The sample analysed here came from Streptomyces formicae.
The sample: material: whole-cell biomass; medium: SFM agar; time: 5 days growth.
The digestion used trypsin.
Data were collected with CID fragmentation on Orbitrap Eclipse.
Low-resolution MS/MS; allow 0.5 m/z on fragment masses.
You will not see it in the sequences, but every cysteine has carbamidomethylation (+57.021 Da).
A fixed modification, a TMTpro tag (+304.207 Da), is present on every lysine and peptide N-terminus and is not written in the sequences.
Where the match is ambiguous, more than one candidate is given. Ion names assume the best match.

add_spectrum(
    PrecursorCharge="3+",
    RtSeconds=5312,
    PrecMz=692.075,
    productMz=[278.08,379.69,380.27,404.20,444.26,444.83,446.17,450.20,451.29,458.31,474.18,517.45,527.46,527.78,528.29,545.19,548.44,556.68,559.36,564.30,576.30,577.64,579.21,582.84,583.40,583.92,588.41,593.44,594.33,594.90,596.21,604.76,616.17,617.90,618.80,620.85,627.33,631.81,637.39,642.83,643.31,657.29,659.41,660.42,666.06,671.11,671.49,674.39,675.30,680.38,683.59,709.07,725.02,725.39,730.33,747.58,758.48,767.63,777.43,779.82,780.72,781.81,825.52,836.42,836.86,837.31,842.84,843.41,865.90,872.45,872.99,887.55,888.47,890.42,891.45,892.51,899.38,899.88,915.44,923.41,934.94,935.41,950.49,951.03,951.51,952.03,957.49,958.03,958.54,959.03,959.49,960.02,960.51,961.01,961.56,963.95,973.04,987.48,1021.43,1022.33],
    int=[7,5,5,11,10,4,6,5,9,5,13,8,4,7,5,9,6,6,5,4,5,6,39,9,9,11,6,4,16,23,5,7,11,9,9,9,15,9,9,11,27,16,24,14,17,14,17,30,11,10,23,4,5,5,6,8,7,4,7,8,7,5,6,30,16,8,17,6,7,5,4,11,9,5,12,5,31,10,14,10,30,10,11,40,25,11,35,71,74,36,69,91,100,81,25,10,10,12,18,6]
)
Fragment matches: y6 at 627.33, y11(2+) at 594.33, b1 +V at 404.20, b2 +L at 517.45, b3 +A at 588.41, b4 +A at 659.41, b5 +V at 758.48, b6 +E at 887.55, b7 +A at 958.54, b16(2+) at 951.03
Leading candidate: VLAAVEALGYRPNAVAR
Confidence: highly likely, 90%
Chemical formula: C87[13C]7H157N25[15N]2O25
Theoretical neutral mass: 2073.2019 Da
Explained intensity: 13%
Protein match: Ribose operon repressor (KY5_6281c, A0A291QHV3)
Neutral mass: 2073.203 Da
Order taken from the database: L8-R11, P12-A16